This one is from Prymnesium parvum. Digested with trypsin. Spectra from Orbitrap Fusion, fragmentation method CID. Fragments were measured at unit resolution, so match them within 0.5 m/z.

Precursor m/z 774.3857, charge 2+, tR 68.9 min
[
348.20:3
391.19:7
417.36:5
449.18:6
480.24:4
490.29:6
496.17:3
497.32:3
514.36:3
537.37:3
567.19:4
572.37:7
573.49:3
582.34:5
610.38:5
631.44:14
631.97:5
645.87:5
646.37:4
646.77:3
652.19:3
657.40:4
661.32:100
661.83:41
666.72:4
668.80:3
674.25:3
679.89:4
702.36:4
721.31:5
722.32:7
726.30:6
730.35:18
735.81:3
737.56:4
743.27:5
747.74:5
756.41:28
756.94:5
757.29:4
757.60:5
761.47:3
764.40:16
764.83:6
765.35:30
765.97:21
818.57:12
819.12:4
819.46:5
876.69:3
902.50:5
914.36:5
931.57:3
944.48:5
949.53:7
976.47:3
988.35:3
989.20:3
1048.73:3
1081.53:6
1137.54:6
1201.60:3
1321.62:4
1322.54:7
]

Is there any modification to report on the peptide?
No, there is none to report.

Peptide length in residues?
Number of residues: 15.

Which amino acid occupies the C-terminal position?
The residue is arginine (R).

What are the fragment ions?
y3 at 391.19 | y4 at 490.29 | y6 at 646.37 | y7 at 761.47 | y8 at 818.57 | y9 at 949.53 | y11 at 1137.54 | y13 at 1321.62 | y13^2 at 661.32 | b7 at 730.35 | b9 at 902.50 | y5-NH3 at 572.37 | b5-H2O at 480.24 | precursor-H2O^2 at 765.35 | y5-NH3+i at 573.49

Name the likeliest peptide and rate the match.
LLPSSTMGDGVVSER - confident

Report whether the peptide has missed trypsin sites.
The peptide contains none.

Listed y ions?
y3, y4, y6, y7, y8, y9, y11 and y13.

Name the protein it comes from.
Sucrose phosphatase-like domain-containing protein (AB1Y20_009788, A0AB34K2H9), residues 60 to 74.

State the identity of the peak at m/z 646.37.
You are looking at y6 at m/z 646.37, which corresponds to the last 6 residues (GVVSER), charge 1+.